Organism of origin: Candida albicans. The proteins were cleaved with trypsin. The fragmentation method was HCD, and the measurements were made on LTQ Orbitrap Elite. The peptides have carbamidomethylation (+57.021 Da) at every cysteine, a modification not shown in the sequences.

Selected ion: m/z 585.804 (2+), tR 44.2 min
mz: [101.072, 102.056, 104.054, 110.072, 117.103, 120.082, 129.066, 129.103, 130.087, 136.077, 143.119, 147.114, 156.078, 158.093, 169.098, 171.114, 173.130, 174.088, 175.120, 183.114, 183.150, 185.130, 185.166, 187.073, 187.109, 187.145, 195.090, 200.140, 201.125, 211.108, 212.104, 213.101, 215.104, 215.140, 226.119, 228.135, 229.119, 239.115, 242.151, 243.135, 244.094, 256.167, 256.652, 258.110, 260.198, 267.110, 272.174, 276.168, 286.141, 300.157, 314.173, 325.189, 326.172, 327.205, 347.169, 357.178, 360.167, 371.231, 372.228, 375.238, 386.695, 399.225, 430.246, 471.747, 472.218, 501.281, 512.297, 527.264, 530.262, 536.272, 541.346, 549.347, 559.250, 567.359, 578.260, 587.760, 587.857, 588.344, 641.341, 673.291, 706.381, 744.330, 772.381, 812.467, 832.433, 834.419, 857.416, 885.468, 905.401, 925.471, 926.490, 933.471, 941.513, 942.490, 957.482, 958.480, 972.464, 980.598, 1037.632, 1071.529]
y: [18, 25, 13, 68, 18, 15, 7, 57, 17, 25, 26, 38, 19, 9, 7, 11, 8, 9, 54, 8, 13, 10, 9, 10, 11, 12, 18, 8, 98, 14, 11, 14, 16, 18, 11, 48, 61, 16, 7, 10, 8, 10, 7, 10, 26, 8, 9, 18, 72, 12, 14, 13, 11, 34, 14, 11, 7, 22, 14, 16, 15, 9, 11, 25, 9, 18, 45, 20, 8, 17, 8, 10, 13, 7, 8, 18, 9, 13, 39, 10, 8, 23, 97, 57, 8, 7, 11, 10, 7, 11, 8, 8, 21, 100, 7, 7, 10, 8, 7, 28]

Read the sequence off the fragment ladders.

Taking the precursor at m/z 585.804 with its charge of 2+, we get a neutral mass of 1169.593 Da.

y-ion series, C-terminus onward, starting at 19.018 (water plus a proton):
y1 175.120: +156.102 = R
y2 276.168: +101.048 = T
y3 375.238: +99.070 = V
y4 512.297: +137.059 = H
y5 641.341: +129.044 = E
y6 772.381: +131.040 = M
y7 885.468: +113.087 = L/I
y8 942.490: +57.022 = G
y9 1071.529: +129.039 = E
Taking the last y ion from MH+ leaves 99.07 = V

b series from the N-terminal end, starting value H+ (1.007):
b2 229.119: +228.112 = a gap that fits D + L/I, or E + V, or M + P (order open)
b3 286.141: +57.022 = G
b4 399.225: +113.084 = L/I
b5 530.262: +131.037 = M

The peptide matched here is VEGIMEHVTR; its mass is calculated as 1169.586 Da. Telling L from I takes more than these masses.

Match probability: 99%
Ions assigned: 102.056 immonium E | 104.054 immonium M | 110.072 immonium H | 143.119 int. GI-CO | 158.093 y1-NH3 | 171.114 int. GI | 175.120 y1 | 187.073 int. EG | 201.125 a2 | 211.108 b2-H2O | 229.119 b2 | 239.115 int. EH-CO | 267.110 int. EH | 276.168 y2 | 286.141 b3 | 300.157 int. EGI | 371.231 a4 | 375.238 y3 | 386.695 y6++ | 399.225 b4 | 471.747 y8++ | 512.297 y4 | 527.264 y9-H2O++ | 530.262 b5 | 536.272 y9++ | 641.341 y5 | 772.381 y6 | 885.468 y7 | 942.490 y8 | 1071.529 y9
Likely interfering peptide: VDVIANPDGDR (2+, m/z 585.80): 215.104 b2 | 314.173 b3 | 347.169 y3 | 559.250 y5 | 673.291 y6 | 744.330 y7 | 857.416 y8